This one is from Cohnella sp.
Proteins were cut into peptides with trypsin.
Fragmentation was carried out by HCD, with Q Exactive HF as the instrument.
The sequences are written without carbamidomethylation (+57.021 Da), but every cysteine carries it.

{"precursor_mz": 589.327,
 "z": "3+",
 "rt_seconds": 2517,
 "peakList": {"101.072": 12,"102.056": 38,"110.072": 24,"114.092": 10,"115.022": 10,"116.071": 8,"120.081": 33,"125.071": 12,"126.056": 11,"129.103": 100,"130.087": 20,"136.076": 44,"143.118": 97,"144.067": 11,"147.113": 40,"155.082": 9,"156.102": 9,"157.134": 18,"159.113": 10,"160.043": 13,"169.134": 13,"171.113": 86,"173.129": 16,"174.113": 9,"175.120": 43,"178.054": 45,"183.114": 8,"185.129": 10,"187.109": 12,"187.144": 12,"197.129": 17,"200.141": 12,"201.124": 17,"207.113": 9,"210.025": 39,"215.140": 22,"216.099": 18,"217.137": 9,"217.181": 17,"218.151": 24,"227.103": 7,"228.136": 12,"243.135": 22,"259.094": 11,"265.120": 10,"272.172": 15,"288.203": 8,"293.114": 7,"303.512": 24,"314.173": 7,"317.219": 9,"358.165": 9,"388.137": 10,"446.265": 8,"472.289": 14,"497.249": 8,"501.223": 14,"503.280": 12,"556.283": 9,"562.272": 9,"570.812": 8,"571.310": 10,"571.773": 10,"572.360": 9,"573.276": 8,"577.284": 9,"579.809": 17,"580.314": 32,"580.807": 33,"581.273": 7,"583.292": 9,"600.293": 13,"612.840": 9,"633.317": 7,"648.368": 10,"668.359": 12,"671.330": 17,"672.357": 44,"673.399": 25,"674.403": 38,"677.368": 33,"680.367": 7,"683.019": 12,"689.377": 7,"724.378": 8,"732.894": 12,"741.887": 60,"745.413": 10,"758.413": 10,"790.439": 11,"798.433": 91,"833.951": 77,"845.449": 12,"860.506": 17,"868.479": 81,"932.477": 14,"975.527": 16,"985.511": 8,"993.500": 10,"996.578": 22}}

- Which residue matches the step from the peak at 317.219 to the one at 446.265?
  The separation is 129.046, consistent with glutamate (E) at residue mass 129.043.

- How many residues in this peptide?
  It contains 16 residues.

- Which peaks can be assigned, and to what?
  147.113  y1
218.151  y2
317.219  y3
159.113  y3 2+
446.265  y4
672.357  y6
868.479  y8
996.578  y9
612.840  y11 2+
677.368  y12 2+
741.887  y13 2+
798.433  y14 2+
833.951  y15 2+
171.113  b2
671.330  b6
129.103  y1-H2O
130.087  y1-NH3
200.141  y2-H2O
201.124  y2-NH3
668.359  y12-H2O 2+
732.894  y13-H2O 2+
143.118  a2
314.173  internal AIE
388.137  internal EEE
501.223  internal IEEE
102.056  imm E

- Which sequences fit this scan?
  1) VAIEEEVKPVPEEVAK 99%

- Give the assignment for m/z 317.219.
  Peak at m/z 317.219, assigned y3: the last 3 residues (VAK), charge 1+.